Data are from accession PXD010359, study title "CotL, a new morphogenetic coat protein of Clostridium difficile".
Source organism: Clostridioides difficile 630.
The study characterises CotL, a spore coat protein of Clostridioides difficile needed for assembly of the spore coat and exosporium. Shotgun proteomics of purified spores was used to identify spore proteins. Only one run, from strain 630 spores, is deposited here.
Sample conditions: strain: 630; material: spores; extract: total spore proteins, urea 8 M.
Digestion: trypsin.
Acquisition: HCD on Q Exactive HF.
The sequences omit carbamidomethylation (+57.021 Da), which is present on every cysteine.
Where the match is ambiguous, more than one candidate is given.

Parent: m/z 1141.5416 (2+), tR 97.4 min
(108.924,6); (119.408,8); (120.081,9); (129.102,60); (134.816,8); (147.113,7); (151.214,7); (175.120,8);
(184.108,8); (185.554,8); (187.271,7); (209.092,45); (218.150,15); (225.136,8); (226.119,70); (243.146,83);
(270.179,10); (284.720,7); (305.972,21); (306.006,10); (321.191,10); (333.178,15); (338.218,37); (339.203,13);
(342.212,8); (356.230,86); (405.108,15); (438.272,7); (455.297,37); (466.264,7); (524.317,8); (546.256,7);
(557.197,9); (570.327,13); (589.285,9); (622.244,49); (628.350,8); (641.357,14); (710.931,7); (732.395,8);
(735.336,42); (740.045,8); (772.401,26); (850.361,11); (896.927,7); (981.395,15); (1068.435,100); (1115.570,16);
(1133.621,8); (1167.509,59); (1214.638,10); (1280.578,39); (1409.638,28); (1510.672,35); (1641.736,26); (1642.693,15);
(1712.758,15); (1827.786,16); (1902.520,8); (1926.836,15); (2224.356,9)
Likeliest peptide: NKIVDAMTELVSMDICEDAK, firm, 99%
Modified residues: only the fixed ones | Elemental formula: C94H160N24O35S3 | Precursor error: +2.0 ppm | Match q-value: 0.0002 | Protein match: Pyruvate:ferredoxin oxidoreductase (pfo, Q183B6) | Species: Clostridioides difficile | Precursor neutral mass: 2281.069 Da
Interpreted peaks: y1 (147.11) | y2 (218.15) | y3 (333.18) | y5 (622.24) | y6 (735.34) | y7 (850.36) | y8 (981.40) | y9 (1068.44) | y10 (1167.51) | y11 (1280.58) | y12 (1409.64) | y13 (1510.67) | y14 (1641.74) | y15 (1712.76) | y16 (1827.79) | y17 (1926.84) | b2 (243.15) | b3 (356.23) | b4 (455.30) | b5 (570.33) | b6 (641.36) | b7 (772.40) | b10 (1115.57) | b11 (1214.64) | y1-H2O (129.10) | b2-H2O (225.14) | b2-NH3 (226.12) | b3-H2O (338.22) | b3-NH3 (339.20) | b4-NH3 (438.27) | CED internal (405.11)